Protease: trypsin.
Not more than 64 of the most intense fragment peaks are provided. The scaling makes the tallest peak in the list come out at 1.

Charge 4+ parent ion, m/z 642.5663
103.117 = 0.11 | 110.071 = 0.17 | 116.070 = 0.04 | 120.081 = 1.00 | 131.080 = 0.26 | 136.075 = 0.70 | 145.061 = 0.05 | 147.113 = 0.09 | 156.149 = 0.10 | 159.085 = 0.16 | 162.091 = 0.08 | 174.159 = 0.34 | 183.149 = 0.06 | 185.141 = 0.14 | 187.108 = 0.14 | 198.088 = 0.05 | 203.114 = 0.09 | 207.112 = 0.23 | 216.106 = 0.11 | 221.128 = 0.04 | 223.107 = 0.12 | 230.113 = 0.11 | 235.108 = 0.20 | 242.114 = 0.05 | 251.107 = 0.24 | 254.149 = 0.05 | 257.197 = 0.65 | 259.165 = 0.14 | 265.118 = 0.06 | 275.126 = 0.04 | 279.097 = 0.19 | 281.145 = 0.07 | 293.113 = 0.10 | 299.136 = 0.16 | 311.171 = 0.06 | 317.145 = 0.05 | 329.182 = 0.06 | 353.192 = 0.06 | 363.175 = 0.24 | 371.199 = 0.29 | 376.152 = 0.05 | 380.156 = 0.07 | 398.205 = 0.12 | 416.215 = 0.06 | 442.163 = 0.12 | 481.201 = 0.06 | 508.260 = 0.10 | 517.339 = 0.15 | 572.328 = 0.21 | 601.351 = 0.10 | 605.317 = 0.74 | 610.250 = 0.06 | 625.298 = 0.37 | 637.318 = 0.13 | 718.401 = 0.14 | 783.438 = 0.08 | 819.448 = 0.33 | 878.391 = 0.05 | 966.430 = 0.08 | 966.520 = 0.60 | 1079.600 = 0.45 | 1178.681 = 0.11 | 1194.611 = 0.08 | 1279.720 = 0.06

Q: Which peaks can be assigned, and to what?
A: {"immonium H": 110.07, "immonium F": 120.08, "immonium Y": 136.08, "SG internal": 145.06, "y1": 147.11, "a2": 207.11, "GAT internal": 230.11, "b2": 235.11, "YE-28 internal": 265.12, "HH internal": 275.13, "YE internal": 293.11, "GTSA internal": 317.15, "GATV internal": 329.18, "y3-18": 353.19, "y3": 371.20, "b3-18": 380.16, "y4": 508.26, "y5": 605.32, "b5-18": 610.25, "y6": 718.40, "y7": 819.45, "y8": 966.52, "y9": 1079.60, "y10": 1178.68, "y11": 1279.72}

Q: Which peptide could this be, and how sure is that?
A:
1) FSYETEGTSASGATVIFTLPHHSK: 0.99

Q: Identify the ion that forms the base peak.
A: mz=120.081; ion=immonium F; description=the immonium ion of phenylalanine

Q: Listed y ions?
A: y1, y3, y4, y5, y6, y7, y8, y9, y10 and y11.

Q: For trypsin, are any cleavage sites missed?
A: Zero.